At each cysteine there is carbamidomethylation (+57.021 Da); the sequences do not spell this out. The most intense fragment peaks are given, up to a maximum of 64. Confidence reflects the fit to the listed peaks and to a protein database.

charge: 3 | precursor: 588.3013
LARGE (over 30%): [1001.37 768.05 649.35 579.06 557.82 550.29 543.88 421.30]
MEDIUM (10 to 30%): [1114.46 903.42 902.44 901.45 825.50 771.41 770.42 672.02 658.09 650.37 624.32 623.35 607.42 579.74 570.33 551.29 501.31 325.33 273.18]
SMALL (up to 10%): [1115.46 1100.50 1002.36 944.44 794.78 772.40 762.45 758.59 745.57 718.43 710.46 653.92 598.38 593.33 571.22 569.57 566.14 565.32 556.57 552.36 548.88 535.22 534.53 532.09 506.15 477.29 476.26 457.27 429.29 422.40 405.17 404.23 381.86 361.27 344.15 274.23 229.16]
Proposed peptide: LDDIKDEGDIVEFVR - high, 99%
Explained intensity: 60%
Bond coverage: 9 of 14
Order not fixed by the main ion series: K5-D9, F13-V14
Peak annotations: 421.30 [y3] | 550.29 [y4] | 649.35 [y5] | 325.33 [y5(2+)] | 762.45 [y6] | 381.86 [y6(2+)] | 653.92 [y11(2+)] | 710.46 [y12(2+)] | 768.05 [y13(2+)] | 825.50 [y14(2+)] | 229.16 [b2] | 344.15 [b3] | 457.27 [b4] | 1001.37 [b9] | 501.31 [b9(2+)] | 1114.46 [b10] | 557.82 [b10(2+)] | 607.42 [b11(2+)] | 672.02 [b12(2+)] | 794.78 [b14(2+)] | 404.23 [y3-NH3] | 548.88 [b10-H2O(2+)] | 422.40 [y3 isotope] | 551.29 [y4 isotope] | 650.37 [y5 isotope] | 1002.36 [b9 isotope] | 1115.46 [b10 isotope]

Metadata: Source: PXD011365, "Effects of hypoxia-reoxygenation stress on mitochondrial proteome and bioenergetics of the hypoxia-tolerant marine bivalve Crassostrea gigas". The sample was taken from Magallana gigas. Digestion protease: trypsin. Fragmentation = CID. The fragment scans are low resolution (about ±0.5 m/z).